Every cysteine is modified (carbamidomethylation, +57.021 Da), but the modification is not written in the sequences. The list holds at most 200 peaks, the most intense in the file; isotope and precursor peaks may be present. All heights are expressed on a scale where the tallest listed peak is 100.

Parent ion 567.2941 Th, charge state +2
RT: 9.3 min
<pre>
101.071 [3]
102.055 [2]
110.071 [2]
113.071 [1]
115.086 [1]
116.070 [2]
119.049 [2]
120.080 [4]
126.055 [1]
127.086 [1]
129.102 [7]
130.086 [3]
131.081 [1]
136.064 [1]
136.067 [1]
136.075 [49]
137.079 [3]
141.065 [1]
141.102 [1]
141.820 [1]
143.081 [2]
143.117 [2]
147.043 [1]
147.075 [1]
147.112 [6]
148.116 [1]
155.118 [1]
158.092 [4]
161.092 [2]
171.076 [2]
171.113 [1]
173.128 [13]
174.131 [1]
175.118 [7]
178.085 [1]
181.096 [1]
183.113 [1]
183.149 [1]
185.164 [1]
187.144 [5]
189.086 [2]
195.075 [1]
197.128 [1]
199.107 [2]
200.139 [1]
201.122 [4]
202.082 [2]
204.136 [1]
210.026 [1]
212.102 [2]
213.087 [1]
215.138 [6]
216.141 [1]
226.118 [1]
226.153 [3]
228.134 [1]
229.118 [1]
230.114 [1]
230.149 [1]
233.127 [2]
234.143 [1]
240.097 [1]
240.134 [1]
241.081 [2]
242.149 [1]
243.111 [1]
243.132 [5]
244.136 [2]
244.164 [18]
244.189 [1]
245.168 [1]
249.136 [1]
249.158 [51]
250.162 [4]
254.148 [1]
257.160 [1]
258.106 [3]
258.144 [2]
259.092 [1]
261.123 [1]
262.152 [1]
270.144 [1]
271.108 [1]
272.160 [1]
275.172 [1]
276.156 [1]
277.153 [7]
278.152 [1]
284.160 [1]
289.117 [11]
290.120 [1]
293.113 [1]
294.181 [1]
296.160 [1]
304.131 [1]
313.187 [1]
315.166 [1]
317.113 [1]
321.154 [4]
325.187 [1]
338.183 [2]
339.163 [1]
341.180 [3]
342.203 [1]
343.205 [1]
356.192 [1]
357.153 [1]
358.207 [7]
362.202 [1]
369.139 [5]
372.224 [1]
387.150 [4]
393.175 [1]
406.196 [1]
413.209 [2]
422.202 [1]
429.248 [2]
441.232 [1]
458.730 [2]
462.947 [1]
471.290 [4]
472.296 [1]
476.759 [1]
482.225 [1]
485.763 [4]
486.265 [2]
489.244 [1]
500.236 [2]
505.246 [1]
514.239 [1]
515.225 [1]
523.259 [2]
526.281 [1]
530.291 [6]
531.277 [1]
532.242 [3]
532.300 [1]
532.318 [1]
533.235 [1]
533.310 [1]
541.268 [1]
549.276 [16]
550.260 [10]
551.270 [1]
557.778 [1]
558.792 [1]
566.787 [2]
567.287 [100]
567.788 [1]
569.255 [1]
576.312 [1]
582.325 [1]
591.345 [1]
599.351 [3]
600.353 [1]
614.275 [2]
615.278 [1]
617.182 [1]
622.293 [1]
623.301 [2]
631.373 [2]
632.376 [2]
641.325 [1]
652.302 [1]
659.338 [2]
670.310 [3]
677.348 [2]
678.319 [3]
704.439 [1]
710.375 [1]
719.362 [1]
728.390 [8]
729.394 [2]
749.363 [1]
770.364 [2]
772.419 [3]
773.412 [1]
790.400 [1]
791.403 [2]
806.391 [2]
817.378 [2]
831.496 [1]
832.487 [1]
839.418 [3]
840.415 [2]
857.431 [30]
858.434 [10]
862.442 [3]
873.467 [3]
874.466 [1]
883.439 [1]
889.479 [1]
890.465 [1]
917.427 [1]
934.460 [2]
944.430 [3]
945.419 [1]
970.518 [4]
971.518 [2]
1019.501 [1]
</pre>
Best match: YIEEQLNPK [99%]
Modified residues: none
Theoretical neutral mass: 1132.5764 Da
Backbone bonds with an ion: 8 of 8
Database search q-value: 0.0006
Protein match: Uncharacterized protein (DDB_G0288477, Q54IW4)
Protein positions: 87-95
Order not fixed by the main ion series: none
Fragment annotation: 101.071 [Q immonium]; 102.055 [E immonium]; 129.102 [y1-H2O]; 130.086 [y1-NH3]; 136.075 [Y immonium]; 137.079 [Y immonium isotope]; 147.112 [y1]; 148.116 [y1 isotope]; 200.139 [int(LN-CO)]; 212.102 [int(NP)]; 215.138 [int(IE-CO)]; 216.141 [int(IE-CO) isotope]; 226.153 [y2-H2O]; 228.134 [int(LN)]; 230.114 [int(EQ-CO)]; 240.097 [int(EQ-H2O)]; 241.081 [int(EE-H2O)]; 242.149 [int(QL)]; 243.132 [int(IE)]; 244.136 [int(IE) isotope]; 244.164 [y2]; 245.168 [y2 isotope]; 249.158 [a2]; 250.162 [a2 isotope]; 258.106 [int(EQ)]; 259.092 [int(EE)]; 277.153 [b2]; 325.187 [int(LNP)]; 341.180 [y3-NH3]; 356.192 [int(QLN)]; 358.207 [y3]; 369.139 [int(EEQ-H2O)]; 387.150 [int(EEQ)]; 406.196 [b3]; 471.290 [y4]; 472.296 [y4 isotope]; 476.759 [y8-H2O²⁺]; 485.763 [y8²⁺]; 486.265 [y8²⁺ isotope]; 500.236 [int(IEEQ)]; 582.325 [y5-NH3]; 599.351 [y5]; 600.353 [y5 isotope]; 710.375 [y6-H2O]; 728.390 [y6]; 729.394 [y6 isotope]; 839.418 [y7-H2O]; 840.415 [y7-H2O isotope]; 857.431 [y7]; 858.434 [y7 isotope]; 970.518 [y8]; 971.518 [y8 isotope]

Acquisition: The study covers Dictyostelium discoideum and Salmonella enterica subsp. enterica serovar Typhimurium str. 14028S. The sample: fraction: gel slice 4. The digest was prepared with trypsin. Recorded with HCD fragmentation (instrument: Q Exactive).